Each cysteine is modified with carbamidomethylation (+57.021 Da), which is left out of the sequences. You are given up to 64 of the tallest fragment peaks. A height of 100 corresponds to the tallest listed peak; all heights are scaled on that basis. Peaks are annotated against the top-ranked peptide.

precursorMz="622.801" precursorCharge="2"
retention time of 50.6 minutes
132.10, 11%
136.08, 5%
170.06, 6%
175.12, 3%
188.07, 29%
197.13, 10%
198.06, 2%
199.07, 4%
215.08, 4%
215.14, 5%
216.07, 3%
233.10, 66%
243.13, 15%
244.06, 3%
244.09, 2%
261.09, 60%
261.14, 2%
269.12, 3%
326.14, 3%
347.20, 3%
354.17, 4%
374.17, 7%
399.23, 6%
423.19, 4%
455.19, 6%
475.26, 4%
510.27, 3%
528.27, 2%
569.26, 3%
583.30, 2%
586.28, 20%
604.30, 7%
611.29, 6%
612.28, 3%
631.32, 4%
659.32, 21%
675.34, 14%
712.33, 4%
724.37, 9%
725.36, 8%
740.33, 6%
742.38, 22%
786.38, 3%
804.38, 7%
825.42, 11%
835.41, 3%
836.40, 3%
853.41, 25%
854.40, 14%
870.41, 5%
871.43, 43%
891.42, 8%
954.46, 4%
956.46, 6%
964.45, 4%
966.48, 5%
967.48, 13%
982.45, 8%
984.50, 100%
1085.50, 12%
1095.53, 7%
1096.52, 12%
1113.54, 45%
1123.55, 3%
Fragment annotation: 132.10 y1; 261.14 y2; 586.28 y6; 742.38 y7; 871.43 y8; 984.50 y9; 1113.54 y10; 261.09 b2; 374.17 b3; 659.32 b5; 870.41 b8; 243.13 y2-H2O; 569.26 y6-NH3; 724.37 y7-H2O; 725.36 y7-NH3; 853.41 y8-H2O; 854.40 y8-NH3; 967.48 y9-NH3; 1095.53 y10-H2O; 1096.52 y10-NH3; 233.10 a2; 244.09 internal-NE; 399.23 internal-LER; 455.19 internal-PGGNE; 528.27 internal-ELER
Call: MELERPGGNEI
Match confidence: firm, 99%
Calculated monoisotopic mass: 1243.5867 Da | Source protein: Fibrinogen alpha chain (FGA, P02671) | Position in protein: 259-269 | Measured neutral mass: 1243.587 Da | Termini: one end was not made by the enzyme

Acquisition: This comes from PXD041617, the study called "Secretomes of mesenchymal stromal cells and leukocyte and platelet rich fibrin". The sample analysed here came from Homo sapiens. Sample details: material: L-PRF conditioned medium; extract: conditioned medium, 3 kDa ultrafiltration. The enzyme used for digestion was trypsin. Spectra were acquired by HCD fragmentation; the instrument was LTQ Orbitrap Elite.